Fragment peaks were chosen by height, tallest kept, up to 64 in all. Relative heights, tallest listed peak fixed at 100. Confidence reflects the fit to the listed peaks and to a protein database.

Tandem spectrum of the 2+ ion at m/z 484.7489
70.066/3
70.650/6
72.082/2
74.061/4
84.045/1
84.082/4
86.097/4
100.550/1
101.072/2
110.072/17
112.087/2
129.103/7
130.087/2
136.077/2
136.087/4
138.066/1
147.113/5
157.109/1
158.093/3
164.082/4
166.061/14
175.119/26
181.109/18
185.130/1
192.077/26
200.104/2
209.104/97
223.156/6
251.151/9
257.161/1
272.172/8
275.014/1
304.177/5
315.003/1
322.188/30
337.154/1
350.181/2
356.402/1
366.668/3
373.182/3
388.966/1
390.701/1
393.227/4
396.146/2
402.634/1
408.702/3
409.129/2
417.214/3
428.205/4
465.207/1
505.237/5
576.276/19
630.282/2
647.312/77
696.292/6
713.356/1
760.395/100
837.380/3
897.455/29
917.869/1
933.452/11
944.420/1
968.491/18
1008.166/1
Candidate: AHLAAQSDR (secure)
Formula: C39H65N15O14
Theoretical neutral mass: 967.4835 Da
Mass error: -0.3 ppm
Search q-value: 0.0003
Observed mass: 967.483 Da
Order not fixed by the main ion series: Q6-D8
Fragment assignments: 760.395 y7; 209.104 b2; 647.312 y6; 322.188 b3; 897.455 y8; 175.119 y1; 576.276 y5; 181.109 a2; 968.491 precursor; 110.072 Imm-H; 251.151 internal-HL; 223.156 internal-HL-CO; 304.177 b3-H2O; 505.237 y4; 86.097 Imm-L/I; 393.227 b4; 158.093 y1-NH3; 101.072 Imm-Q; 112.087 Imm-R-NH3; 200.104 internal-AQ; 630.282 y6-NH3; 84.045 Imm-Q-NH3; 185.130 internal-LA; 157.109 y1-H2O

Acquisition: In terms of species, the sample is from Enterobacter cloacae. Peptides were generated by digestion with trypsin. These spectra were measured on Q Exactive Plus. Where isotope peaks gave a fragment's charge, it was converted to its singly charged m/z.